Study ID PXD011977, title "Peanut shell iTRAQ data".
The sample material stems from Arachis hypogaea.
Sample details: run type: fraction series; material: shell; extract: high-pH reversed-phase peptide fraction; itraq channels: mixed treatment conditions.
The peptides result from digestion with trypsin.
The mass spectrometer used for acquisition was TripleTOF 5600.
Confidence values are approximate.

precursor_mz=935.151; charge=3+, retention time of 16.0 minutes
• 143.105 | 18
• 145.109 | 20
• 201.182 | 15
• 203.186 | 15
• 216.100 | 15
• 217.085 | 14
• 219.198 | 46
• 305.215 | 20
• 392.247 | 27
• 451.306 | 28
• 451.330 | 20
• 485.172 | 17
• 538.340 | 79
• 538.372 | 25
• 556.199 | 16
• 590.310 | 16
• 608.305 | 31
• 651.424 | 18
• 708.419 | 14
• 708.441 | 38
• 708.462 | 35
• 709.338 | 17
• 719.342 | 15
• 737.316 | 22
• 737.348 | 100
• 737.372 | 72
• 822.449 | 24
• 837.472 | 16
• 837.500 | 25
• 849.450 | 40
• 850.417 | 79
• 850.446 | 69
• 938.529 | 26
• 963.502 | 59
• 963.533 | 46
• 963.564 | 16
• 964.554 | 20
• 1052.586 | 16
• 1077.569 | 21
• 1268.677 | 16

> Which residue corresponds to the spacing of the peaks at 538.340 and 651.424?
The step is 113.084; leucine or isoleucine (L/I) has residue mass 113.084 and matches it.

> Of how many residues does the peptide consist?
21 residues.

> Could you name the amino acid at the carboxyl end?
That is lysine (K).

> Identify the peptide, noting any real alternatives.
1. [iTRAQ8plex]-SSEEIINTGNDASENTEGLSK[iTRAQ8plex] [99%]

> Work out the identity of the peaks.
538.340 -> y2 | 651.424 -> y3 | 708.462 -> y4 | 837.500 -> y5 | 938.529 -> y6 | 1052.586 -> y7 | 1268.677 -> y9 | 392.247 -> b1 | 737.372 -> b4 | 850.446 -> b5 | 963.533 -> b6 | 1077.569 -> b7 | 590.310 -> b3-H2O | 719.342 -> b4-H2O | 822.449 -> a5 | 305.215 -> whole tag

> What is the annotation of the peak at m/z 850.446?
It is b5 at m/z 850.446: the first 5 residues (SSEEI), charge 1+.

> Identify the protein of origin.
Glucosidase 2 subunit beta (Ahy_A04g020317, A0A445DHF7), residues 308 to 328; it is shared, with other genes numbering 1.